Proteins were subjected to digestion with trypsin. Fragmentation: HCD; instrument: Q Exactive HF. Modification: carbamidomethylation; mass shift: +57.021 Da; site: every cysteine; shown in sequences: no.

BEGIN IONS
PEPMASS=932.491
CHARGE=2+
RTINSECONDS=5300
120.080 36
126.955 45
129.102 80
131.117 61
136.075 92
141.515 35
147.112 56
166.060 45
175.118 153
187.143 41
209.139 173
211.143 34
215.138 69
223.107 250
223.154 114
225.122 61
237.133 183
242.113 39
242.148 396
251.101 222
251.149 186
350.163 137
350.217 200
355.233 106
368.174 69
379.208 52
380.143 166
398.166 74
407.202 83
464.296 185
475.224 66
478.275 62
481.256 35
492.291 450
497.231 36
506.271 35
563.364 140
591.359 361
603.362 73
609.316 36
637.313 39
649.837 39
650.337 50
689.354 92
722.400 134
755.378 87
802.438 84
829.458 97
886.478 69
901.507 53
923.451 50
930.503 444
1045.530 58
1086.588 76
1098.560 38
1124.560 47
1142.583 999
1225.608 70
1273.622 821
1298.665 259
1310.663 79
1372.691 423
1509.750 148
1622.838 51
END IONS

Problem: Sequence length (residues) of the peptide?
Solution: 16 residues long.

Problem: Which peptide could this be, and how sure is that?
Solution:
- IQIHVMPDTPEIMLAR (99%)

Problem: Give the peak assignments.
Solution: y10 = 1142.583, y11 = 1273.622, b4 = 492.291, y8 = 930.503, y12 = 1372.691, b2 = 242.148, b5 = 591.359, int. IHV = 350.217, int. IH = 251.149, a4 = 464.296, int. HV = 237.133, int. HV-CO = 209.139, y1 = 175.118, y13 = 1509.750, a5 = 563.364, b6 = 722.400, int. IH-CO = 223.154, b3 = 355.233, y7 = 829.458, y13²⁺ = 755.378, y5 = 603.362, int. HVM = 368.174, int. QIHV = 478.275, b2-NH3 = 225.122, y9 = 1045.530, int. QIH = 379.208, y14 = 1622.838, y11²⁺ = 637.313, int. IHVM = 481.256

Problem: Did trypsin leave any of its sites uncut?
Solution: None present.

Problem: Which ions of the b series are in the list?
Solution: b2, b3, b4, b5 and b6.